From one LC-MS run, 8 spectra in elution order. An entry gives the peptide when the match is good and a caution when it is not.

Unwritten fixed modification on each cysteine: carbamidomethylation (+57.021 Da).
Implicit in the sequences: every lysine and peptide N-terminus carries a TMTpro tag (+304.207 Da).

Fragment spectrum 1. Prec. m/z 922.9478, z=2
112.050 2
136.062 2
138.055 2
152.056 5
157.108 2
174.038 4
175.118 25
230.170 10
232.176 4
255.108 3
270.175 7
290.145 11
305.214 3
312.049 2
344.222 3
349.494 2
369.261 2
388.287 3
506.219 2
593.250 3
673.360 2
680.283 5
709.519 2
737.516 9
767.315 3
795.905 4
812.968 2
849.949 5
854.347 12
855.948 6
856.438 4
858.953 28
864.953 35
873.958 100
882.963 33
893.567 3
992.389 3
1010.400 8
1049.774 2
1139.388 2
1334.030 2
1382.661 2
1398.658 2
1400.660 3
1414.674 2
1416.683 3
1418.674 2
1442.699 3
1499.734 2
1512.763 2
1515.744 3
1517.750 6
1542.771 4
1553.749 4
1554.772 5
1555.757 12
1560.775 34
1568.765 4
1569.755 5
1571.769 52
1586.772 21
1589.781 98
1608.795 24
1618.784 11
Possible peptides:
- KSS(+79.97)SSSSSEDR, probability 60%
- KS(+79.97)SSSSSSEDR, probability 35%
Peaks accounted for for the first candidate: 157.11 (y1-H2O) | 175.12 (y1) | 290.15 (y2) | 305.21 (cleaved tag) | 506.22 (y4) | 593.25 (y5) | 680.28 (y6) | 709.52 (a1) | 737.52 (b1) | 767.32 (y7) | 854.35 (y8) | 873.96 (parent-H3PO4(2+)) | 893.57 (b3-H3PO4) | 1010.40 (y10-H3PO4) | 1555.76 (b9)

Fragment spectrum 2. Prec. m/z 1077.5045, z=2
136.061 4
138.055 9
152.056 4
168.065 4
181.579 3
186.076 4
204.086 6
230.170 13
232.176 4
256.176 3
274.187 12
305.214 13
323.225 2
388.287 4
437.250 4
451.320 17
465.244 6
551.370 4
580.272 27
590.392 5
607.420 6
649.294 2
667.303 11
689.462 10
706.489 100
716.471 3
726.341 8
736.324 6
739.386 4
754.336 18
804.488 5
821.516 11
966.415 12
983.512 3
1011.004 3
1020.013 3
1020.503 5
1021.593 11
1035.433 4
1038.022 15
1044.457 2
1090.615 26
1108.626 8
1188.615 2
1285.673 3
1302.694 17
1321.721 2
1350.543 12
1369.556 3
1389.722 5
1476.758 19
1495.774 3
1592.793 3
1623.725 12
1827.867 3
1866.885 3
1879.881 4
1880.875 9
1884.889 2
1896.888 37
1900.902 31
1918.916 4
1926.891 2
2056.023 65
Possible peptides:
- CDSSPDS(+79.97)AEDVRK, probability 99%
Peaks accounted for: 256.18 (int VR) | 305.21 (cleaved tag) | 437.25 (a1) | 451.32 (y1) | 465.24 (b1) | 580.27 (b2) | 590.39 (y2-NH3) | 607.42 (y2) | 649.29 (b3-H2O) | 667.30 (b3) | 689.46 (y3-NH3) | 706.49 (y3) | 726.34 (a4) | 736.32 (b4-H2O) | 754.34 (b4) | 804.49 (y4-NH3) | 821.52 (y4) | 966.42 (b6) | 1021.59 (y6) | 1035.43 (b7-H3PO4) | 1090.62 (y7-H3PO4) | 1302.69 (y9-H3PO4) | 1350.54 (b10-H3PO4) | 1389.72 (y10-H3PO4) | 1476.76 (y11-H3PO4)

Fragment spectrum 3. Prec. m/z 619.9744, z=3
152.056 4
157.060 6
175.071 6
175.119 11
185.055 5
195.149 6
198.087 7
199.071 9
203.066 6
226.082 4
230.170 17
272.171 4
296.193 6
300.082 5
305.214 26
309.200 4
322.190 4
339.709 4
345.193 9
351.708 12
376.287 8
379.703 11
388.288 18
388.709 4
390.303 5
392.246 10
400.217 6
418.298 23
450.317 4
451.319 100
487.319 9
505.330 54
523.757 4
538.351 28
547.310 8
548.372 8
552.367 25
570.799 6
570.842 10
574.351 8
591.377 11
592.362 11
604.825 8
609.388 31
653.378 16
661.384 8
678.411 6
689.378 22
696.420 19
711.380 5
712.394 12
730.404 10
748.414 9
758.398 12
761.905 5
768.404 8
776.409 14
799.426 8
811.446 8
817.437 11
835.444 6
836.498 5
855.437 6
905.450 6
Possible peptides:
- LSSS(+79.97)SSNDSGTK, probability 45%
- LSSSS(+79.97)SNDSGTK, probability 30%
- LSSSSS(+79.97)NDSGTK, probability 15%
- LSS(+79.97)SSSNDSGTK, probability 5%
Peaks accounted for for the first candidate: 157.06 (int SS-H2O) | 175.07 (int SS) | 185.06 (int DS-H2O) | 203.07 (int DS) | 296.19 (y3-H2O(2+)) | 305.21 (cleaved tag) | 339.71 (y4-H2O(2+)) | 390.30 (a1) | 418.30 (b1) | 451.32 (y1) | 487.32 (b2-H2O) | 505.33 (b2) | 552.37 (y2) | 574.35 (b3-H2O) | 591.38 (y3-H2O) | 592.36 (b3) | 609.39 (y3) | 661.38 (b4-H3PO4) | 678.41 (y4-H2O) | 696.42 (y4) | 748.41 (b5-H3PO4) | 811.45 (y5) | 835.44 (b6-H3PO4)

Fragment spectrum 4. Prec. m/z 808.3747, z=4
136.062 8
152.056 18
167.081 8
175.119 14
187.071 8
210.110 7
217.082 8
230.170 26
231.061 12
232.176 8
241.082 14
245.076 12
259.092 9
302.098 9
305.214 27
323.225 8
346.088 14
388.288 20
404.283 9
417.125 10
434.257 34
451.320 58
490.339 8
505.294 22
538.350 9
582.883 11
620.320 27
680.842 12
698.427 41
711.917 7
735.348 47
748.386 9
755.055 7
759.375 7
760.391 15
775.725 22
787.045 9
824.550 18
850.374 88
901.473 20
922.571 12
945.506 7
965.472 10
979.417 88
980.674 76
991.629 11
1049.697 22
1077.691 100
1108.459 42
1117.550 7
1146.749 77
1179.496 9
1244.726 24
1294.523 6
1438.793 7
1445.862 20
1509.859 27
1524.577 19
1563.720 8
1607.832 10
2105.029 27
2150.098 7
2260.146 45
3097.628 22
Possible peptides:
- EADDDEEADDDVSEM(+15.99)PS(+79.97)PKK, probability 99%
Peaks accounted for: 187.07 (int AD) | 217.08 (int SE) | 231.06 (int DD) | 241.08 (int EE-H2O) | 245.08 (int DE) | 259.09 (int EE) | 302.10 (int ADD) | 305.21 (cleaved tag) | 346.09 (int DDD) | 417.13 (int ADDD) | 434.26 (b1) | 451.32 (y1) | 505.29 (b2) | 620.32 (b3) | 711.92 (y7-H3PO4(2+)) | 735.35 (b4) | 850.37 (b5) | 979.42 (b6) | 980.67 (y3) | 1049.70 (y4-H3PO4) | 1108.46 (b7) | 1146.75 (y5-H3PO4) | 1179.50 (b8) | 1244.73 (y5) | 1294.52 (b9) | 1509.86 (y8-H3PO4) | 1524.58 (b11) | 1607.83 (y8) | 2105.03 (y13-H2O)

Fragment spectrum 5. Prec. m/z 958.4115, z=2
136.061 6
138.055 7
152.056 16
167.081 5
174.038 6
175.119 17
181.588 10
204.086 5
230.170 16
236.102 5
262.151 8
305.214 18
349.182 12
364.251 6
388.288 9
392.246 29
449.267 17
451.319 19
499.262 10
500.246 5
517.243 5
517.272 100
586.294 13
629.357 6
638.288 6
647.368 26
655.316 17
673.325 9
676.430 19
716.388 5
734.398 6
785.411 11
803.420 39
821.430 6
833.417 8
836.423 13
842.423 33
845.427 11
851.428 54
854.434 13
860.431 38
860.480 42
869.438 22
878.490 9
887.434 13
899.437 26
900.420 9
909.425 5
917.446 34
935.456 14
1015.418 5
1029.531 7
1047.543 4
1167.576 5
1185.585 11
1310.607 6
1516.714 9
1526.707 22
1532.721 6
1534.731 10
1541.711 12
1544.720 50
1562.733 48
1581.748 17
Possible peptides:
- SGPTSS(+79.97)PFSS(+79.97)PASSR, probability 95%
Peaks accounted for: 175.12 (y1) | 262.15 (y2) | 305.21 (cleaved tag) | 349.18 (y3) | 364.25 (a1) | 392.25 (b1) | 449.27 (b2) | 499.26 (y5-H2O) | 500.25 (y5-NH3) | 517.27 (y5) | 586.29 (y6-H3PO4) | 629.36 (b4-H2O) | 647.37 (b4) | 673.33 (y7-H3PO4) | 716.39 (b5-H2O) | 734.40 (b5) | 803.42 (b6-H3PO4) | 909.43 (parent-H3PO4(2+)) | 917.45 (y9-H3PO4) | 1015.42 (y9) | 1047.54 (b8-H3PO4)

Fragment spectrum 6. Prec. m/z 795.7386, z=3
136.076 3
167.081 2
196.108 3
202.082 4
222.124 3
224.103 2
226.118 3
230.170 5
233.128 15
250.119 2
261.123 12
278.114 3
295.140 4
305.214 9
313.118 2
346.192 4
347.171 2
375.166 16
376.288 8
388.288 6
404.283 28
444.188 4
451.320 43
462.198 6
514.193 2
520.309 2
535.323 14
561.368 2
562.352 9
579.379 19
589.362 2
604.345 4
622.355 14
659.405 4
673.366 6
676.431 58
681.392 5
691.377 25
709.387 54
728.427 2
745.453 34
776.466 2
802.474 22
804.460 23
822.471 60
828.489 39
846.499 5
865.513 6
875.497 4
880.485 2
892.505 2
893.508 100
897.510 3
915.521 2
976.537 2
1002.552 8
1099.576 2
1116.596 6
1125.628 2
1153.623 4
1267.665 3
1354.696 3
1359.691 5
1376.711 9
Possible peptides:
- VMSSLAPYNSSTS(+79.97)PQK, probability 95%
Peaks accounted for: 136.08 (immonium Y) | 202.08 (int NS) | 226.12 (int PQ) | 233.13 (int PY-CO) | 250.12 (int YN-CO) | 261.12 (int PY) | 278.11 (int YN) | 305.21 (cleaved tag) | 375.17 (int PYN) | 376.29 (a1) | 404.28 (b1) | 451.32 (y1) | 462.20 (int PYNS) | 535.32 (b2) | 561.37 (y2-H2O) | 562.35 (y2-NH3) | 579.38 (y2) | 604.35 (b3-H2O) | 622.36 (b3) | 659.41 (y3-NH3) | 676.43 (y3) | 681.39 (a4) | 691.38 (b4-H2O) | 709.39 (b4) | 745.45 (y4-H3PO4) | 804.46 (b5-H2O) | 822.47 (b5) | 846.50 (y5-H3PO4) | 865.51 (a6) | 875.50 (b6-H2O) | 893.51 (b6) | 1125.63 (a8) | 1153.62 (b8) | 1267.67 (b9) | 1354.70 (b10)

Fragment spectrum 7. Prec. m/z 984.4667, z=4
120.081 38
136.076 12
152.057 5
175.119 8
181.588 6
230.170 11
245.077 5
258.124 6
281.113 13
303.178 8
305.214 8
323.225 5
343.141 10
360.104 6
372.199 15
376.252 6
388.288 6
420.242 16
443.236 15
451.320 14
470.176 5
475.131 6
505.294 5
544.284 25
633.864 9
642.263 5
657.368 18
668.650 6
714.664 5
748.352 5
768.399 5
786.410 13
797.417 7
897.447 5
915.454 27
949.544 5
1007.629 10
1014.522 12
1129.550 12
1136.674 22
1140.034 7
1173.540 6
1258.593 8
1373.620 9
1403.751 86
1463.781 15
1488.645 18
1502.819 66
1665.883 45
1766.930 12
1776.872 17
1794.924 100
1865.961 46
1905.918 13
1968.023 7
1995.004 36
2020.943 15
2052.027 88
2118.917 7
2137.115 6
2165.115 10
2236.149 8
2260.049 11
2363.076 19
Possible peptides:
- DYRPIPELDVYEAEGLALDDEDVEELTAS(+79.97)QR, probability 99%
Peaks accounted for: 136.08 (immonium Y) | 175.12 (y1) | 245.08 (int DE) | 303.18 (y2) | 305.21 (cleaved tag) | 360.10 (int DDE) | 372.20 (y3-H3PO4) | 420.24 (b1) | 443.24 (y4-H3PO4) | 470.18 (y3) | 475.13 (int DDED) | 544.28 (y5-H3PO4) | 642.26 (y5) | 657.37 (y6-H3PO4) | 786.41 (y7-H3PO4) | 915.45 (y8-H3PO4) | 949.54 (b5) | 1014.52 (y9-H3PO4) | 1129.55 (y10-H3PO4) | 1258.59 (y11-H3PO4) | 1373.62 (y12-H3PO4) | 1403.75 (b9) | 1488.65 (y13-H3PO4) | 1502.82 (b10) | 1665.88 (b11) | 1766.93 (a12) | 1794.92 (b12) | 1865.96 (b13) | 1995.00 (b14) | 2052.03 (b15) | 2137.12 (a16) | 2165.12 (b16) | 2236.15 (b17)

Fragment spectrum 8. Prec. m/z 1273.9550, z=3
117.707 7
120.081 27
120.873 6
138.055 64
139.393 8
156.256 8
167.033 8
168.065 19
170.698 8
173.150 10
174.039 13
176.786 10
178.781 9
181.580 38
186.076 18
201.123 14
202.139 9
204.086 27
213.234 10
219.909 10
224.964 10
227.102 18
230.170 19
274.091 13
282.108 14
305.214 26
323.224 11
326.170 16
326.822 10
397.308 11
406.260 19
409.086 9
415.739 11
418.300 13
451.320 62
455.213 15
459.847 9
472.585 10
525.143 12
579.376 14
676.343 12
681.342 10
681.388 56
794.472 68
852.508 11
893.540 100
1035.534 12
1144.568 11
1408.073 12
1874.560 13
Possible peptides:
- TFQIVPEVEFSSSSDLFQDIS(+79.97)QQEDQK, probability 15%
- TFQIVPEVEFS(+79.97)SSSDLFQDISQQEDQK, probability 15%
- TFQIVPEVEFSS(+79.97)SSDLFQDISQQEDQK, probability 10%
- TFQIVPEVEFSSS(+79.97)SDLFQDISQQEDQK, probability 10%
Peaks accounted for for the first candidate: 120.08 (immonium F) | 305.21 (cleaved tag) | 326.17 (int VPE) | 406.26 (b1) | 451.32 (y1) | 455.21 (int PEVE) | 579.38 (y2) | 681.39 (b3) | 794.47 (b4) | 893.54 (b5)

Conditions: Species of origin: Mus musculus. The protease here was trypsin. Acquisition was done on Orbitrap Fusion Lumos.